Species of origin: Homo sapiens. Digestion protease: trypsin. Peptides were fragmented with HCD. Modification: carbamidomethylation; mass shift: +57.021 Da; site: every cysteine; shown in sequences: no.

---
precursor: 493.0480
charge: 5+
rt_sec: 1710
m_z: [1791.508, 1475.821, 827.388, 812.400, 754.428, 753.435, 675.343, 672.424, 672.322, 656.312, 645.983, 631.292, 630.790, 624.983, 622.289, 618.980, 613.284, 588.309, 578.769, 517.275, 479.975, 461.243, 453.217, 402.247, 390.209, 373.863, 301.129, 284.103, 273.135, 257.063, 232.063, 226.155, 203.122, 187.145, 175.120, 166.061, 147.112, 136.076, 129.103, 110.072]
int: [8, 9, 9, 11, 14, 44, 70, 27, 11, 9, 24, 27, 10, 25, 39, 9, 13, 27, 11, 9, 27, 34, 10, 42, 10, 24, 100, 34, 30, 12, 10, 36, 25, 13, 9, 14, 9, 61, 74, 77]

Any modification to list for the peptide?
Yes, specifically oxidation on M9.

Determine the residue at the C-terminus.
Arginine, R.

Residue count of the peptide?
A total of 21 residues.

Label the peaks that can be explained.
110.072 [H immonium]; 136.076 [Y immonium]; 175.120 [y1]; 226.155 [int. PK]; 273.135 [a2]; 301.129 [b2]; 373.863 [b9(3+)]; 402.247 [y3]; 517.275 [y4]; 578.769 [y10(2+)]; 588.309 [y5]; 613.284 [y11-H2O(2+)]; 622.289 [y11(2+)]; 645.983 [y17(3+)]; 672.424 [int. PKPVLH]; 675.343 [y6]; 812.400 [y7]

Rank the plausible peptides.
  YHPKPVLHM[Oxidation]VSSEQHSADLNR (0.99)

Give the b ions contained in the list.
b2 and b9.